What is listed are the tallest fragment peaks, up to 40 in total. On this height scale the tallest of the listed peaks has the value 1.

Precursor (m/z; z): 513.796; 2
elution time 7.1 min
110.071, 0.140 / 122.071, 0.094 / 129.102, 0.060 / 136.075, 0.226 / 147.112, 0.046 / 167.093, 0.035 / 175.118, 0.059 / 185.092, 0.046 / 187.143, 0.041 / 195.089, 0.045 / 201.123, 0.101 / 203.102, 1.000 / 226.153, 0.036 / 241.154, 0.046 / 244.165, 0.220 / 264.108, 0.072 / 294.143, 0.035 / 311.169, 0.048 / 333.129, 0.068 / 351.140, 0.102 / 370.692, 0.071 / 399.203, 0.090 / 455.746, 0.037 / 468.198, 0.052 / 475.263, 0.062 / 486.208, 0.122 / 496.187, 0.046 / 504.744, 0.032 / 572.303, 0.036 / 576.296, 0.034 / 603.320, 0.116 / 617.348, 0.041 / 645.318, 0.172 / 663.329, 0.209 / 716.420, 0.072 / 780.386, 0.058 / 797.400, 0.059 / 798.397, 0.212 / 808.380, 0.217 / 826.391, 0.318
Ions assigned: 147.112 y1 +K | 244.165 y2 +P | 617.348 y5 +VHH | 716.420 y6 +V | 311.169 b3 +NPV | 129.102 y1-H2O | 226.153 y2-H2O | 294.143 b3-NH3 | 110.071 immonium H
Peptide matches:
1) NPVVVHHPK (90%)
Elemental formula: C47H75N15O11
Theoretical neutral mass: 1025.5770 Da
Matched intensity: 15%
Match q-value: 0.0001
Residues the ladder does not order: N1-V3, V5-H7

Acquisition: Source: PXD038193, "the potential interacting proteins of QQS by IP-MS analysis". The sample was prepared from Arabidopsis thaliana. Anthers at flower stages 12-15 were collected; proteins were immunoprecipitated via the FLAG or GFP tag and analysed by LC-MS/MS on an LTQ instrument. The sample: material: anthers; time: flower stage 12-15; genotype: QQS overexpression (35S:QQS-Flag); extract: anti-FLAG immunoprecipitation. The peptides result from digestion with trypsin. Data were collected with HCD fragmentation on LTQ.